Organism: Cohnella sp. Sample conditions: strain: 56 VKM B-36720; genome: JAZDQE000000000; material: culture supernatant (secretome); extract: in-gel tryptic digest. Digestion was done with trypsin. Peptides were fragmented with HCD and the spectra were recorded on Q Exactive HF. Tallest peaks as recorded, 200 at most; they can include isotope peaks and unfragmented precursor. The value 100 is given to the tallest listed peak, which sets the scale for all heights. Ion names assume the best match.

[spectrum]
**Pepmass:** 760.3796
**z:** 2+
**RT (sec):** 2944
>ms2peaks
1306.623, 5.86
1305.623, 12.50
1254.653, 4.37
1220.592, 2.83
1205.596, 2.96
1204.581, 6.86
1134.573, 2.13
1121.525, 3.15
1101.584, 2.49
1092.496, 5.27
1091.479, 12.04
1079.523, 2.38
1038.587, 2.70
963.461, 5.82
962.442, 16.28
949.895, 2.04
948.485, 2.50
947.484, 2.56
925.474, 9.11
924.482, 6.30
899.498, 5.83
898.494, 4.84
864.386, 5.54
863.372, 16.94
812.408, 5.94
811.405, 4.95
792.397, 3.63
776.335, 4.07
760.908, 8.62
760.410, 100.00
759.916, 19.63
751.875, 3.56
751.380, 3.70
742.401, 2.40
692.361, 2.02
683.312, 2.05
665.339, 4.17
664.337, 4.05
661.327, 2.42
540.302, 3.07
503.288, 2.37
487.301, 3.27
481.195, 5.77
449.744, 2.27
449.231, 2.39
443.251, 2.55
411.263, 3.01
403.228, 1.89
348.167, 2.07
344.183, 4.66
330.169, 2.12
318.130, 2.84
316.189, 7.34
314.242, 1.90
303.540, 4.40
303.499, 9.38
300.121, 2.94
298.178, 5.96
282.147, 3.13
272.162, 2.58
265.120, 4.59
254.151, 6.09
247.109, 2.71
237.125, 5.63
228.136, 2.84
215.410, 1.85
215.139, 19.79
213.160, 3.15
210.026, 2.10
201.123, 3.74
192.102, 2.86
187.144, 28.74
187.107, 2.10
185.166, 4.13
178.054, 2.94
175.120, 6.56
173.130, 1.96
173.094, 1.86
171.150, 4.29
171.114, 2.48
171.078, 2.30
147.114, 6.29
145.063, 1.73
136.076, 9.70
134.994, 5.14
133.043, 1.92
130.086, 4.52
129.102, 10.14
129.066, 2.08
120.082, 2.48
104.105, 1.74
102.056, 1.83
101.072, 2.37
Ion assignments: 175.12 (y1); 403.23 (y3); 661.33 (y5); 776.34 (y6); 863.37 (y7); 962.44 (y8); 1091.48 (y9); 1204.58 (y10); 1305.62 (y11); 215.14 (b2); 316.19 (b3); 298.18 (b3-18); 411.26 (b4-18); 540.30 (b5-18); 187.14 (a2); 751.38 (prec-18^2+); 344.18 (int. TLE); 443.25 (int. TLEV); 102.06 (E immonium); 751.88 (prec-18^2+ 13C); 1306.62 (y11 13C)
First choice: TITLEVSDEELDR
How sure: secure
Mods: none
Theoretical neutral mass: 1518.7413 Da
Matched intensity: 31%
Bond coverage: 9 of 12
Protein: Dihydroxy-acid dehydratase (ilvD, A0ABT6TIQ8)
Residues: 509-521
Measured neutral mass: 1518.745 Da
Order taken from the database: T1-I2, L11-D12